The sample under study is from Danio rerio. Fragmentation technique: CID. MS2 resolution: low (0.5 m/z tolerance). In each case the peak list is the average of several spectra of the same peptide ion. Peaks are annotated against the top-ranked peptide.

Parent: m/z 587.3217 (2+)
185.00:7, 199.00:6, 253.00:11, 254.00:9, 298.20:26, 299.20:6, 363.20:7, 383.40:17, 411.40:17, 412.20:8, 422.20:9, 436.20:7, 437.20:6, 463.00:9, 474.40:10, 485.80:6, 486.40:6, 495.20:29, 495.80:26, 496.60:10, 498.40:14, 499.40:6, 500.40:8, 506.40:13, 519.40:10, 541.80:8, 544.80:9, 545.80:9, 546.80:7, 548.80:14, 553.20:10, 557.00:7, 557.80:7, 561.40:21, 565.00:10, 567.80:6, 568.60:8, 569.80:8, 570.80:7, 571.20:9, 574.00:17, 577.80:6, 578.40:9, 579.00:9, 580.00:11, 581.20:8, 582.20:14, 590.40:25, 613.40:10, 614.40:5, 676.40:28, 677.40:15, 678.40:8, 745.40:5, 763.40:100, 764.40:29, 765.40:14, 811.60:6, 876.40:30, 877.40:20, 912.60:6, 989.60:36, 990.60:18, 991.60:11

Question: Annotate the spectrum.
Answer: 298.20 [b3]; 363.20 [y3]; 383.40 [a4]; 411.40 [b4]; 486.40 [y9-H2O^2]; 498.40 [b5]; 499.40 [b5 iso1]; 561.40 [y5]; 578.40 [p-H2O^2]; 613.40 [b6]; 676.40 [y6]; 677.40 [y6 iso1]; 745.40 [y7-H2O]; 763.40 [y7]; 764.40 [y7 iso1]; 811.60 [b8]; 876.40 [y8]; 877.40 [y8 iso1]; 912.60 [b9]; 989.60 [y9]; 990.60 [y9 iso1]

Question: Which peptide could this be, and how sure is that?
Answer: AILISDPTTDK (confidence 0.99)

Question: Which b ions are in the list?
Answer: b3, b4, b5, b6, b8 and b9.

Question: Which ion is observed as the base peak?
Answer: The m/z 763.40 peak is y7, meaning the last 7 residues (SDPTTDK), charge 1+.

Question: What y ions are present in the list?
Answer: y3, y5, y6, y7, y8 and y9.

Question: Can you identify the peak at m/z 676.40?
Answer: At m/z 676.40 the ion is y6, which denotes the last 6 residues (DPTTDK), charge 1+.